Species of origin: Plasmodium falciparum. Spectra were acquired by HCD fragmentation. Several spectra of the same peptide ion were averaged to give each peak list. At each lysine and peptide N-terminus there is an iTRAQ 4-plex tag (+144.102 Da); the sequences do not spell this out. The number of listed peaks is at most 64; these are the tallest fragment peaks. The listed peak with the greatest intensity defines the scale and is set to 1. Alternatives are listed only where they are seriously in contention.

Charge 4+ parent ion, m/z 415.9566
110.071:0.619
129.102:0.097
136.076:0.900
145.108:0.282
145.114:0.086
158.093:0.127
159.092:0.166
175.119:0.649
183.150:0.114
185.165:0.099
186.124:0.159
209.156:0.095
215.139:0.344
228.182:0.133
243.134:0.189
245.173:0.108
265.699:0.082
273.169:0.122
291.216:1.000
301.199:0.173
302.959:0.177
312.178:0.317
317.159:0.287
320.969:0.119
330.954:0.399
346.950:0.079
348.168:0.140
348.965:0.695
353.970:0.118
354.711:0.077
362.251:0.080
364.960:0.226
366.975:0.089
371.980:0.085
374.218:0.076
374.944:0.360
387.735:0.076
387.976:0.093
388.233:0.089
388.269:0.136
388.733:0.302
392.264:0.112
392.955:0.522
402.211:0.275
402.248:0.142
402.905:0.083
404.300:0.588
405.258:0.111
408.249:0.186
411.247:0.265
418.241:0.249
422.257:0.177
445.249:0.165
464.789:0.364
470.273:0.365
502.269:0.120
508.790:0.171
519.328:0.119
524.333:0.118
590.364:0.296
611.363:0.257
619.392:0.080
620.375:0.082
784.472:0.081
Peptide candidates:
* QEYDESGPSIVHR (confident)
Calculated monoisotopic mass: 1659.7974 Da; Bonds covered: 8 of 12
Explained peaks: y1 (175.119), y2 (312.178), y3 (411.247), y4 (524.333), y5 (611.363), y6^2 (354.711), b1 (273.169), b2 (402.211), y1-NH3 (158.093), a1 (245.173), a2 (374.218), imm(H) (110.071), imm(Y) (136.076), tag ion (145.108)